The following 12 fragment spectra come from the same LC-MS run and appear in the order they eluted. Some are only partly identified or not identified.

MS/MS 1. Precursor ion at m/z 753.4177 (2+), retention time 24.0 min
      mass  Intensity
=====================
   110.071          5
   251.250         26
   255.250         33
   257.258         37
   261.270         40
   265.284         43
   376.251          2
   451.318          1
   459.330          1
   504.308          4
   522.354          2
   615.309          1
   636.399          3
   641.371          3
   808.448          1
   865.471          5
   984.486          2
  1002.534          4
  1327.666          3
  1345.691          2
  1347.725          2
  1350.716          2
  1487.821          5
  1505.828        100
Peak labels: y1 = 451.318, y2 = 522.354, y3 = 636.399, y5 = 808.448, y6 = 865.471, y7 = 1002.534, b1 = 376.251, b2 = 504.308, b3 = 641.371, b7 = 984.486, precursor = 1505.828, Imm-H = 110.071
Suggested sequence: [TMTpro]-AQHGGDNAK[TMTpro], good
PTMs: a TMTpro tag on the N-terminus and a TMTpro tag on K9
Precursor error: -2.3 ppm

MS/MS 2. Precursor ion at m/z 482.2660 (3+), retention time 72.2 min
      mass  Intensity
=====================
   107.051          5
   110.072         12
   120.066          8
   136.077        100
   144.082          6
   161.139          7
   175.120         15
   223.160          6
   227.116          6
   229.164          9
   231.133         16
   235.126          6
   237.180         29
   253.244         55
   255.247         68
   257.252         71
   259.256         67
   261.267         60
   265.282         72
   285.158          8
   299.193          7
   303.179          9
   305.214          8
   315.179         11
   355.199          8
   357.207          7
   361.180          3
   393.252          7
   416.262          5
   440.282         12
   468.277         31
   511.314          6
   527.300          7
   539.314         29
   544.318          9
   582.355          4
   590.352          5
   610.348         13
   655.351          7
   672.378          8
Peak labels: y1 = 175.120, y2 = 303.179, y3 = 416.262, y4 = 544.318, y5 = 672.378, b1 = 468.277, b2 = 539.314, b3 = 610.348, y4-NH3 = 527.300, y5-NH3 = 655.351, a1 = 440.282, a2 = 511.314, a3 = 582.355, Imm-Y = 136.077, whole tag = 305.214
Suggested sequence: [TMTpro]-YAAYQQLQR, firm
PTMs: a TMTpro tag on the N-terminus
Precursor error: -2.3 ppm
Protein: Sulfiredoxin-1 (Srxn1, G3I8Z5)

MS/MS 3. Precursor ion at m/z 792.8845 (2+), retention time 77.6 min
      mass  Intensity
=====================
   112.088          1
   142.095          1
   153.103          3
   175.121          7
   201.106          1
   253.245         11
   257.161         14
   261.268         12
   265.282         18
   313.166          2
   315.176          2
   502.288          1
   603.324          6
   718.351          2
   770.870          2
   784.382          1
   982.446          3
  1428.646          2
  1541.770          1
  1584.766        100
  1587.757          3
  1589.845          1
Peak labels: y1 = 175.121, y4 = 502.288, y5 = 603.324, y6 = 718.351, b6 = 982.446, y2-NH3 = 257.161, precursor-NH3++ = 784.382, precursor = 1584.766, Imm-R-NH3 = 112.088
Suggested sequence: [TMTpro]-SLC[Carbamidomethyl]SDDTPMVR, good
PTMs: a TMTpro tag on the N-terminus and carbamidomethylation on C3
Precursor error: -4.0 ppm
Protein: Protein phosphatase 2, regulatory subunit A, beta (Ppp2r1b, A0A8C2N0K7)

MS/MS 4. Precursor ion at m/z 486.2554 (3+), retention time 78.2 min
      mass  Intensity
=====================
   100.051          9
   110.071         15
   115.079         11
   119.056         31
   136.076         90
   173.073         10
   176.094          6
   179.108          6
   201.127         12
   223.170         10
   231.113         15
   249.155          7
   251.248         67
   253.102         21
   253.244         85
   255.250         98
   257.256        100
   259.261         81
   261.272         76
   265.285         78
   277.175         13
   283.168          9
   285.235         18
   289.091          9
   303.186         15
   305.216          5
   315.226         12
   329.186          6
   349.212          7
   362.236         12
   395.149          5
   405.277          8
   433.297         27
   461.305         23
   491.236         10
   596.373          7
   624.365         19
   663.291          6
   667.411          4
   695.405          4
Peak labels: y4 = 491.236, y6 = 663.291, b1 = 362.236, b2 = 461.305, b3 = 624.365, b4 = 695.405, a3 = 596.373, a4 = 667.411, Imm-Y = 136.076, whole tag = 305.216
Suggested sequence: [TMTpro]-GVYAVGDVC[Carbamidomethyl]GR, firm
PTMs: a TMTpro tag on the N-terminus and carbamidomethylation on C9
Precursor error: -1.5 ppm
Protein: Glutathione reductase (Gsr, A0A3L7IJ87)

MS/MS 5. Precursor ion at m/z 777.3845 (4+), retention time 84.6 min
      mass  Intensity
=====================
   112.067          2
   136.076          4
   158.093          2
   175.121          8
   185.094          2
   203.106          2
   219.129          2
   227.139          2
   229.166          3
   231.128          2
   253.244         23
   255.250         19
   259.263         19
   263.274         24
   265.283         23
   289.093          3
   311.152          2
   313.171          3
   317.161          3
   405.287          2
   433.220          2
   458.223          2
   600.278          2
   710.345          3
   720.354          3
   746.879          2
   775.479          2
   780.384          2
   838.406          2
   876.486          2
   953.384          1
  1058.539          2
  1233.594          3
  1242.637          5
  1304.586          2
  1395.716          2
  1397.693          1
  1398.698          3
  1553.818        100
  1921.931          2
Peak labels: y1 = 175.121, y5++ = 317.161, y6 = 720.354, y9 = 1058.539, y11 = 1242.637, b4 = 710.345, b5 = 838.406, y1-NH3 = 158.093, y13-NH3 = 1397.693
Suggested sequence: [TMTpro]-ASSC[Carbamidomethyl]QQGGATANPSATAPSPQLSSEIER, good
PTMs: a TMTpro tag on the N-terminus and carbamidomethylation on C4
Precursor error: +4.2 ppm

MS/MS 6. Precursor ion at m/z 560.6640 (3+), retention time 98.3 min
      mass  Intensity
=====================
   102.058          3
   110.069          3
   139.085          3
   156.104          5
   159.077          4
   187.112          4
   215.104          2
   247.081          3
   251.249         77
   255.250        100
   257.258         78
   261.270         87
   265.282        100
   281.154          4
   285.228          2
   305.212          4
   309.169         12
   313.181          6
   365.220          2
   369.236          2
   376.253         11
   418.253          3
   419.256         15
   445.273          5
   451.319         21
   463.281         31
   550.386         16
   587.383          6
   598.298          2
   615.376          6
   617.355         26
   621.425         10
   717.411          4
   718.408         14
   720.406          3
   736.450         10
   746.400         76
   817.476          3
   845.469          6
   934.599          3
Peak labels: y1 = 451.319, y2 = 550.386, y3 = 621.425, y4 = 736.450, y6 = 934.599, b1 = 376.253, b2 = 463.281, b4 = 617.355, b5 = 746.400, b6 = 845.469, b2-H2O = 445.273, a5 = 718.408, a6 = 817.476, whole tag = 305.212
Suggested sequence: [TMTpro]-ASPGEVVDAVK[TMTpro], firm
PTMs: a TMTpro tag on the N-terminus and a TMTpro tag on K11
Precursor error: -2.9 ppm

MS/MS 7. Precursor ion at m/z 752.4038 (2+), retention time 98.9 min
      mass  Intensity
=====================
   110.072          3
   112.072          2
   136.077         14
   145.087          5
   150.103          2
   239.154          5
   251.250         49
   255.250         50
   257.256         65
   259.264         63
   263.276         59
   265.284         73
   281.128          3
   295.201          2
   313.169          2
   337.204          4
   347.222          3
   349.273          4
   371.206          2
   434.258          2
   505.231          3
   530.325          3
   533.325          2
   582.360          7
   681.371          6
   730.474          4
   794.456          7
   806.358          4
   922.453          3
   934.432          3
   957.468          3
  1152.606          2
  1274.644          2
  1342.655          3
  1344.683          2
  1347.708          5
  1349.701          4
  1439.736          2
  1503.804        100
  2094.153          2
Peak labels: y2 = 582.360, y5 = 957.468, b1 = 434.258, b5 = 922.453, precursor = 1503.804
Suggested sequence: [TMTpro]-ELEMDMK[TMTpro], good
PTMs: a TMTpro tag on the N-terminus and a TMTpro tag on K7
Precursor error: -2.6 ppm

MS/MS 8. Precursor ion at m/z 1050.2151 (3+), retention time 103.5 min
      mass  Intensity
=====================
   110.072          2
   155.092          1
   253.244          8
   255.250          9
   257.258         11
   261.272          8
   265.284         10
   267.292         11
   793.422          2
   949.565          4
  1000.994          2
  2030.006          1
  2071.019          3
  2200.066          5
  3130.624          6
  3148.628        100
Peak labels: y6 = 949.565, y16 = 2030.006, b4 = 793.422, b17 = 2071.019, b18 = 2200.066, precursor = 3148.628, Imm-H = 110.072
Suggested sequence: [TMTpro]-C[Carbamidomethyl]SLQAAAILDANDSHQAEPSSQVK[TMTpro], tentative

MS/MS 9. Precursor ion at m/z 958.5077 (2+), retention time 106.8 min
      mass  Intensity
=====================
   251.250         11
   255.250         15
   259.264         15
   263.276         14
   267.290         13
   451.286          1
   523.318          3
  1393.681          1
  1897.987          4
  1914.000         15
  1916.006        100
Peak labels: y9 = 1393.681, b2 = 523.318, precursor = 1916.006
Suggested sequence: [TMTpro]-FAPENMDDQIK[TMTpro], tentative

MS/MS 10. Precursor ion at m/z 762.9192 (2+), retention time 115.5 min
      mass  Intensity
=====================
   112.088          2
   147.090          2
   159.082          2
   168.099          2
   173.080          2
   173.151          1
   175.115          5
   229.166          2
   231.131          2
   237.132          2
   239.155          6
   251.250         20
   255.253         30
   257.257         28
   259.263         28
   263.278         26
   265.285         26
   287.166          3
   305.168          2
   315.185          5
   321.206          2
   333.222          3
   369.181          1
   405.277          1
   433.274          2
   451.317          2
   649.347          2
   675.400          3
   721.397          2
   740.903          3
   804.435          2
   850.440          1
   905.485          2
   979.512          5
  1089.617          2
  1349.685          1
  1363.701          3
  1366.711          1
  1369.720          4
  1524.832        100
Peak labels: y6 = 721.397, y7 = 850.440, b1 = 433.274, b3 = 675.400, b4 = 804.435, b5 = 905.485, b7 = 1089.617, a1 = 405.277, precursor = 1524.832, Imm-R-NH3 = 112.088
Suggested sequence: [TMTpro]-QIEETLANFR, good
PTMs: a TMTpro tag on the N-terminus
Precursor error: -2.0 ppm

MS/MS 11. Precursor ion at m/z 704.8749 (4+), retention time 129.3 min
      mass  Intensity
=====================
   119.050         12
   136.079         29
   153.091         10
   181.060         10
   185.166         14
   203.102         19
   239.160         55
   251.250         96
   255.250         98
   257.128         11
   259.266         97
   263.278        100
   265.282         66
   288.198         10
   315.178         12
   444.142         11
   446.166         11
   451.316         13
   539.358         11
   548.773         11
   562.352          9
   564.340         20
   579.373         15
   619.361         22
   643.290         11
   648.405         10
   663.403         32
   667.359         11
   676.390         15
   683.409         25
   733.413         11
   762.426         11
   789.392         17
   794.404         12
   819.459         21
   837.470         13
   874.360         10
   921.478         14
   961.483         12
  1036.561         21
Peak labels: y1 = 451.316, y2 = 579.373, y10++ = 683.409, b3 = 564.340, b4 = 663.403, b6 = 837.470, y2-NH3 = 562.352, b6-H2O = 819.459
Suggested sequence: [TMTpro]-TASVSSPEC[Carbamidomethyl]LDTASVVSELQK[TMTpro], good
PTMs: a TMTpro tag on the N-terminus, carbamidomethylation on C9 and a TMTpro tag on K21
Precursor error: -2.3 ppm
Protein: Chromosome alignment-maintaining phosphoprotein 1 (Champ1, A0A9J7EZD3)

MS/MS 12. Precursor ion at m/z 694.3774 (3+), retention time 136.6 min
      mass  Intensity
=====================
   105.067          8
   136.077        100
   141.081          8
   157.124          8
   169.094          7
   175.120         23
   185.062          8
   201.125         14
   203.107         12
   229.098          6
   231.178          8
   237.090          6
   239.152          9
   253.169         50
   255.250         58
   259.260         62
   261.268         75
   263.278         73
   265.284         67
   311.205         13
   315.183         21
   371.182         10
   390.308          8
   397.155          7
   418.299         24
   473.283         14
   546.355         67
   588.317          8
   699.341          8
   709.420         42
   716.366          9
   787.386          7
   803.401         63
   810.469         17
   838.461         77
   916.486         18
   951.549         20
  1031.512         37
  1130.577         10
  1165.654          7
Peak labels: y1 = 175.120, y4 = 473.283, y5 = 588.317, y6 = 716.366, y7 = 803.401, y8 = 916.486, y9 = 1031.512, y10 = 1130.577, b1 = 418.299, b2 = 546.355, b3 = 709.420, b4 = 838.461, b5 = 951.549, b7 = 1165.654, y6-NH3 = 699.341, a1 = 390.308, a4 = 810.469, internal IS = 201.125, Imm-Y = 136.077
Suggested sequence: [TMTpro]-IQYELVDISQDNALR, firm
PTMs: a TMTpro tag on the N-terminus
Precursor error: -1.0 ppm
Protein: SH3 domain-binding glutamic acid-rich-like protein (Sh3bgrl3, G3I3D5)

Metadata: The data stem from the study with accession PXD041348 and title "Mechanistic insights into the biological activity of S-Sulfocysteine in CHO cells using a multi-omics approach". The sample was sourced from Cricetulus griseus. The sample: run type: fraction series; strain: CHO-K1 GS; material: cells; extract: tryptic peptides, high pH reversed-phase fraction; fraction: fraction 2. Digestion was done with trypsin. The data come from timsTOF Pro.